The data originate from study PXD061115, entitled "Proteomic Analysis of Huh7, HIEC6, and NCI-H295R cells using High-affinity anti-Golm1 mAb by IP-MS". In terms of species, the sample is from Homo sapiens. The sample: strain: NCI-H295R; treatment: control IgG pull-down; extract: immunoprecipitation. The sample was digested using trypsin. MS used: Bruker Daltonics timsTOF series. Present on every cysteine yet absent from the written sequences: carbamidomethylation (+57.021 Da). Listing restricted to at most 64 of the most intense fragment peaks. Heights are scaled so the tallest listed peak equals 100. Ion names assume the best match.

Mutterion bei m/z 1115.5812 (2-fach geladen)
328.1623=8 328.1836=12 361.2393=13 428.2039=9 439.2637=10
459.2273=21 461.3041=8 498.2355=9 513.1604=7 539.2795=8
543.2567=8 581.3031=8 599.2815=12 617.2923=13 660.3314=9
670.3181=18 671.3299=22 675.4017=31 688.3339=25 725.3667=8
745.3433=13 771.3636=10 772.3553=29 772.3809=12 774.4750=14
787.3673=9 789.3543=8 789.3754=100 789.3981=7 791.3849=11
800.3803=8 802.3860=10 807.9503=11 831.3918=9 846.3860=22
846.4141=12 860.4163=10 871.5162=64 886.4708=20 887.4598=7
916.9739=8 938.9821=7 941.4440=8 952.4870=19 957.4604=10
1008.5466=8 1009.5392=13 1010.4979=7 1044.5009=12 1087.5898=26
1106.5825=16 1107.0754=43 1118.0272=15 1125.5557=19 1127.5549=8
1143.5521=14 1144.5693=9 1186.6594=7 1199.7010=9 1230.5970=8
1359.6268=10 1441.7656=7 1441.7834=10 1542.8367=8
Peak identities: none
Assignment: no reliable match
Neutral mass: 2229.148 Da